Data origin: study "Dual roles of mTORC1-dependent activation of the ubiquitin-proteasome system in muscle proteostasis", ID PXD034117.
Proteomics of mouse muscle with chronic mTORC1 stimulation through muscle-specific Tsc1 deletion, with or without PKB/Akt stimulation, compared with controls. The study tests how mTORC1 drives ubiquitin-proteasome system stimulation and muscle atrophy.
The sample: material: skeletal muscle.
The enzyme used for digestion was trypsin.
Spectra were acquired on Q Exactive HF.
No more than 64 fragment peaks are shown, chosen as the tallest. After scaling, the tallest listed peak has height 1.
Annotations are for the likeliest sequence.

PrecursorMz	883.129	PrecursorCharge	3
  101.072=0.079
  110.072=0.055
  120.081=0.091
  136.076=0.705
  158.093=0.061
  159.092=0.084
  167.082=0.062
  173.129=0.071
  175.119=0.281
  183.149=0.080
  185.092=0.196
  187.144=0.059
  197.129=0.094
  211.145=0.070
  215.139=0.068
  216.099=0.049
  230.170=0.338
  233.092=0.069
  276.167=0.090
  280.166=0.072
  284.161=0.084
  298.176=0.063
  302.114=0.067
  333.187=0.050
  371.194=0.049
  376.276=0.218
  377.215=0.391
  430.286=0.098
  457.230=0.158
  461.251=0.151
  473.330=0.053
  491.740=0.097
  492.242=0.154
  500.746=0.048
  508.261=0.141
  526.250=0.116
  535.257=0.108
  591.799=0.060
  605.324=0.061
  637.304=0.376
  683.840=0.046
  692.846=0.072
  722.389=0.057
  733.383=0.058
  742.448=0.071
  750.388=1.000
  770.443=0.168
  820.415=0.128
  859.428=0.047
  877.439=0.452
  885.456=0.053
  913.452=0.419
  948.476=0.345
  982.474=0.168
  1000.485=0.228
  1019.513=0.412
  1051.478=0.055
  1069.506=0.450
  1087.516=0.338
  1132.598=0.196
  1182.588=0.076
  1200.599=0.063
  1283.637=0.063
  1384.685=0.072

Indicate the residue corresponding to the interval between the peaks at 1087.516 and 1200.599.
Subtraction gives 113.083, which matches the residue mass of leucine or isoleucine (L/I) (113.084).

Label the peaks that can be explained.
ion	m/z
y1 +R	175.119
y2 +T	276.167
y3 +T	377.215
y4 +D	492.242
y5 +L	605.324
y6 +Q	733.383
y7 +S	820.415
y8 +G	877.439
y9 +A	948.476
y10 +A	1019.513
y11 +L	1132.598
b2 +(tmt)-YD	508.261
b3 +E	637.304
b4 +L	750.388
b5 +Y	913.452
b6 +S	1000.485
b7 +S	1087.516
b8 +L	1200.599
y1-NH3	158.093
y8-H2O	859.428
b6-H2O	982.474
b7-H2O	1069.506
b8-H2O	1182.588
b9-H2O	1283.637
b10-H2O	1384.685
a4	722.389
a5	885.456
internal-LT-CO	187.144
internal-LT-H2O	197.129
internal-LT	215.139
internal-SQ	216.099
Imm-Q	101.072
Imm-Y	136.076
intact tag	230.170

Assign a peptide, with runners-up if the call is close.
1) (tmt)-YDELYSSLTTLLAAGSQLDTTR	confident

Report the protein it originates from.
E3 ubiquitin-protein ligase UBR4 (Ubr4, A2AN08), residues 963 to 984.

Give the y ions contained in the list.
y1, y2, y3, y4, y5, y6, y7, y8, y9, y10 and y11.

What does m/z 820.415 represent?
m/z 820.415 represents y7, namely the last 7 residues (SQLDTTR), charge 1+.

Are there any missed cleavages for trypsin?
There are none.